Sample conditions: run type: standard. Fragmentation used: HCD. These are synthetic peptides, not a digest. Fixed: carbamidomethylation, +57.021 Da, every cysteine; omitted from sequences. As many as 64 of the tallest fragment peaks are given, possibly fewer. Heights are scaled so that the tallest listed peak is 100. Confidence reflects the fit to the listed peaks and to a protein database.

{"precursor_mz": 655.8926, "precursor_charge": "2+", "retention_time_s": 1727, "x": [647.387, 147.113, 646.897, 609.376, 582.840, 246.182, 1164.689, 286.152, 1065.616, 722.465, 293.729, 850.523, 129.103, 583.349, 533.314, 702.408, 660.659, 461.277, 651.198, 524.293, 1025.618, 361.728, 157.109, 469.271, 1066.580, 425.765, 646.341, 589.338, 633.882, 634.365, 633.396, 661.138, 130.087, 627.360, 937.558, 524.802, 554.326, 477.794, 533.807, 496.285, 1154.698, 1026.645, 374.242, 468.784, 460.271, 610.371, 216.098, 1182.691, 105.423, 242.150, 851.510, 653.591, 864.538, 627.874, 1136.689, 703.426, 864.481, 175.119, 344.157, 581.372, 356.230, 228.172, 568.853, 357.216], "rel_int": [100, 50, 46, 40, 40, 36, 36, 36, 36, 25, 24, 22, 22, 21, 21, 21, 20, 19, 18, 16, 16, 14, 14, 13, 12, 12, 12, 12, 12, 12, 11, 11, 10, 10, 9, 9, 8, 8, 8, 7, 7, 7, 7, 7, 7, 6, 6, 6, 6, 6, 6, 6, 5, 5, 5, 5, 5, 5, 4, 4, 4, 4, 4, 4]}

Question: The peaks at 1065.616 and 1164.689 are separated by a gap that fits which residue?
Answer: The gap amounts to 99.073; the matching residue is valine (V) at residue mass 99.068.

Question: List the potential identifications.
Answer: REPLILQSQVK (prob. 99%)

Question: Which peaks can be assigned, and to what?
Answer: 129.103: y1-H2O | 130.087: y1-NH3 | 147.113: y1 | 216.098: internal QS | 228.172: y2-H2O | 242.150: internal LQ | 246.182: y2 | 286.152: b2 | 344.157: internal QSQ | 356.230: y3-H2O | 357.216: y3-NH3 | 361.728: b6++ | 374.242: y3 | 425.765: b7++ | 460.271: b8-H2O++ | 461.277: y4 | 469.271: b8++ | 496.285: b4 | 524.293: b9-H2O++ | 524.802: b9-NH3++ | 533.314: b9++ | 582.840: b10++ | 589.338: y5 | 609.376: b5 | 646.897: precursor-H2O++ | 647.387: precursor-NH3++ | 702.408: y6 | 722.465: b6 | 850.523: b7 | 937.558: b8 | 1025.618: y9 | 1065.616: b9 | 1136.689: y10-H2O | 1154.698: y10 | 1164.689: b10

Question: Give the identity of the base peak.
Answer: m/z: 647.387 | Ion: precursor-NH3++ | Description: the whole peptide after loss of ammonia